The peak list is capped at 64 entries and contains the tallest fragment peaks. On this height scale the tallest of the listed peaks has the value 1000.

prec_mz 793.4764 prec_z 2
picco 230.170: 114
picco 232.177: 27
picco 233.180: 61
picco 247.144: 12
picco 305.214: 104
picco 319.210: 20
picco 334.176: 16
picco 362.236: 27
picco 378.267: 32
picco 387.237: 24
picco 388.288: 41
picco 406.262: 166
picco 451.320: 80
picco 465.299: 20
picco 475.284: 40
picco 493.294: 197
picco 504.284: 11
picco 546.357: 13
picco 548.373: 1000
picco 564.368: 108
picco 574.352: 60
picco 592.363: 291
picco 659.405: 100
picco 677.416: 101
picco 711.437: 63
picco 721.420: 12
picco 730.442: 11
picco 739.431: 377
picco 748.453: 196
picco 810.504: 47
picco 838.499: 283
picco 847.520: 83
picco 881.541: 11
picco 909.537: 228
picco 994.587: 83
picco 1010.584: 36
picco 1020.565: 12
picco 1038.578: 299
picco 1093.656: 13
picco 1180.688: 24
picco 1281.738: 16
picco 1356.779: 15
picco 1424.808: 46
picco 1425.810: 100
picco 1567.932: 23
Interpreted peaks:
247.14: int VF
305.21: intact tag
334.18: int SVF
378.27: a1
406.26: b1
451.32: y1
465.30: a2
475.28: b2-H2O
493.29: b2
548.37: y2
564.37: a3
574.35: b3-H2O
592.36: b3
659.41: y3-H2O
677.42: y3
711.44: a4
721.42: b4-H2O
730.44: y4-H2O
739.43: b4
748.45: y4
810.50: a5
838.50: b5
847.52: y5
881.54: a6
909.54: b6
994.59: y6
1010.58: a7
1020.57: b7-H2O
1038.58: b7
1093.66: y7
1180.69: y8
ID: [+304.2071]-TSVFVAEPK[+304.2071] [confident]
PTMs: a TMTpro tag on the N-terminus and a TMTpro tag on K9
Chemical formula: C61[13C]14H122N12[15N]4O20
Error: +0.6 ppm
Matched intensity: 88%
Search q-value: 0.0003
Precursor neutral mass: 1584.938 Da
Order not fixed by the main ion series: none

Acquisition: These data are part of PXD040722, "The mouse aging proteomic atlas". The sample was sourced from Mus musculus. Sample conditions: strain: C57BL/6J; genotype: wild type; mixed in run: ages 6, 15, 24 and 30 months. Cleaved with trypsin. These spectra were measured on Orbitrap Fusion Lumos.